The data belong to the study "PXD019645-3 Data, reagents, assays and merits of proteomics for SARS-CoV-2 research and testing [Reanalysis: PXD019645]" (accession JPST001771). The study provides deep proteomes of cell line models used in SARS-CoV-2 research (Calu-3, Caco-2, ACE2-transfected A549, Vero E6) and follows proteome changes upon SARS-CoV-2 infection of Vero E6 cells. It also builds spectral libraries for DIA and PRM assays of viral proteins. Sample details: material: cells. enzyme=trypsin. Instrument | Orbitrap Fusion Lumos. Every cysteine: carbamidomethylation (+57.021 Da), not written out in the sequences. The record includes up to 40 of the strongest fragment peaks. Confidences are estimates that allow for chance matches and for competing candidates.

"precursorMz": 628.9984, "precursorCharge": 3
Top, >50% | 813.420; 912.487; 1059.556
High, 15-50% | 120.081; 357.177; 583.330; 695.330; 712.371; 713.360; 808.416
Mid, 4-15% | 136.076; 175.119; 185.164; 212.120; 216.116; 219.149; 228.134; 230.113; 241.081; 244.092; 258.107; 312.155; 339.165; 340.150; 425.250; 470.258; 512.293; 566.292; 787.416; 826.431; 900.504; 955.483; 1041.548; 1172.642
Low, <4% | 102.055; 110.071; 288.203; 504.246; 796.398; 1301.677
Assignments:
y1+ 175.119
y2+ 288.203
y4+ 512.293
y5+ 583.330
y6+ 712.371
y7+ 813.420
y8+ 912.487
y9+ 1059.556
y10+ 1172.642
y11+ 1301.677
b2+ 258.107
b3+ 357.177
b4+ 470.258
b7+ 826.431
y7-NH3+ 796.398
y9-H2O+ 1041.548
b2-NH3+ 241.081
b3-H2O+ 339.165
b3-NH3+ 340.150
b5-H2O+ 566.292
b6-H2O+ 695.330
b7-H2O+ 808.416
b8-H2O+ 955.483
a2+ 230.113
int IN 228.134
int NE 244.092
int NELF 504.246
imm(E) 102.055
imm(H) 110.071
imm(F) 120.081
ID: QEVINELFVTEASHLR - 0.99
Modified residues: none
Monoisotopic mass: 1883.9741 Da
Explained intensity: 88%
Neutral mass: 1883.973 Da